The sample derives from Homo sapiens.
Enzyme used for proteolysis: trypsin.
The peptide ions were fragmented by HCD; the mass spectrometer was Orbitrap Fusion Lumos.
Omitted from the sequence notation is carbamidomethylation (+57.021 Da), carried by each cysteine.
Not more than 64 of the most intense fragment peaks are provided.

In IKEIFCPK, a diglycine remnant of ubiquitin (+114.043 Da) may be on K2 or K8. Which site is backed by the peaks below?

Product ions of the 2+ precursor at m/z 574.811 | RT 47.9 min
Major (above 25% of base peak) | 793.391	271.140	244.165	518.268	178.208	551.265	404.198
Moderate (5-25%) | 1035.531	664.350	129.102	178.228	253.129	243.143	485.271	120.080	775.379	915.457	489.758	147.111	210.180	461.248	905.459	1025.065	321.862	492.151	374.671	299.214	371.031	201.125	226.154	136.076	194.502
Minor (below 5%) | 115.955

A fit to y2 at 244.165, y4 at 551.265 and y6 at 793.391 is obtained with K2 and not with K8. Site = K2; peptide = IK(+114.04)EIFCPK.

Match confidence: firm
Assigned peaks: 147.111 (y1) | 244.165 (y2) | 404.198 (y3) | 551.265 (y4) | 664.350 (y5) | 793.391 (y6) | 1035.531 (y7) | 518.268 (y7++) | 485.271 (b3) | 905.459 (b6) | 129.102 (y1-H2O) | 226.154 (y2-H2O) | 775.379 (y6-H2O) | 120.080 (immonium F)